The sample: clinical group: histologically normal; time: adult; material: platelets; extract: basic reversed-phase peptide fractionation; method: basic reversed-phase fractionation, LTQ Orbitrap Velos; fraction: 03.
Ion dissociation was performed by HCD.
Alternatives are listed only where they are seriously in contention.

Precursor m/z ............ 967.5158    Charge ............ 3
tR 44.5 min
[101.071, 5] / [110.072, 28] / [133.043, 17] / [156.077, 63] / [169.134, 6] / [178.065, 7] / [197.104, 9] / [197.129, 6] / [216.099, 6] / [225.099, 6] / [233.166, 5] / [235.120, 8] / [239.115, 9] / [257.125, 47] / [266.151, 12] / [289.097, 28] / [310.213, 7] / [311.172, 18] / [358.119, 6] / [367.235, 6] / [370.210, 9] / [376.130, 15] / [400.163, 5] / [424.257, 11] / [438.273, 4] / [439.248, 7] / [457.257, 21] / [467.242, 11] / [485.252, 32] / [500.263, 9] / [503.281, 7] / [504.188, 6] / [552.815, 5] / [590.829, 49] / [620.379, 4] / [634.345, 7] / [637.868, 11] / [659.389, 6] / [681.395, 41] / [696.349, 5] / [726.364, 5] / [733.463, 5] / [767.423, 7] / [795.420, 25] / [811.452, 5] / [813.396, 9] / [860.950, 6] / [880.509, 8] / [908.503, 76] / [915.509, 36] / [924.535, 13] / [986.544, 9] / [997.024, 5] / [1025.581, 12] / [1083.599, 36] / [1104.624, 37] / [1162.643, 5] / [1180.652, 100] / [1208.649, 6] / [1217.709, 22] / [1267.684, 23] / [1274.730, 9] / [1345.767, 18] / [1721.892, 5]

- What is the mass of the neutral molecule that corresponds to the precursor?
  It comes to 2899.526 Da, via (m/z − 1.00728) × 3.

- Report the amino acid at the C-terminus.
  Histidine [H].

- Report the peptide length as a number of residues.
  Residue count: 27.

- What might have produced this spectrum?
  {"IFSHPNVLPVLGAC[Carbamidomethyl]QSPPAPHPTLITH": 0.99}

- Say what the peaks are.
  immonium Q at 101.071, immonium H at 110.072, immonium C(cam) at 133.043, y1 at 156.077, PV-28 internal at 169.134, SH-28 internal at 197.104, PV internal at 197.129, QS internal at 216.099, SH internal at 225.099, a2 at 233.166, HP internal at 235.120, y2-18 at 239.115, y2 at 257.125, PPA internal at 266.151, C[Carbamidomethyl]Q internal at 289.097, VLP internal at 310.213, PNV internal at 311.172, C[Carbamidomethyl]QS-18 internal at 358.119, PVLG internal at 367.235, y3 at 370.210, C[Carbamidomethyl]QS internal at 376.130, PNVL internal at 424.257, PVLGA internal at 438.273, a4 at 457.257, b4-18 at 467.242, b4 at 485.252, PPAPH internal at 500.263, b9(2+) at 503.281, b10(2+) at 552.815, y11(2+) at 590.829, PNVLPV internal at 620.379, y12(2+) at 634.345, b12(2+) at 637.868, PHPTLI internal at 659.389, y6 at 681.395, b6 at 696.349, a7 at 767.423, b7 at 795.420, b16(2+) at 860.950, a8 at 880.509, b8 at 908.503, y8 at 915.509, y9 at 986.544, y19(2+) at 997.024, y10 at 1083.599, b10 at 1104.624, y11-18 at 1162.643, y11 at 1180.652, y23(2+) at 1208.649, b11 at 1217.709, y12 at 1267.684, b12 at 1274.730, b13 at 1345.767

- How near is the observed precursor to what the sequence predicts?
  The error is +3.1 ppm, given a calculated m/z of 967.5128.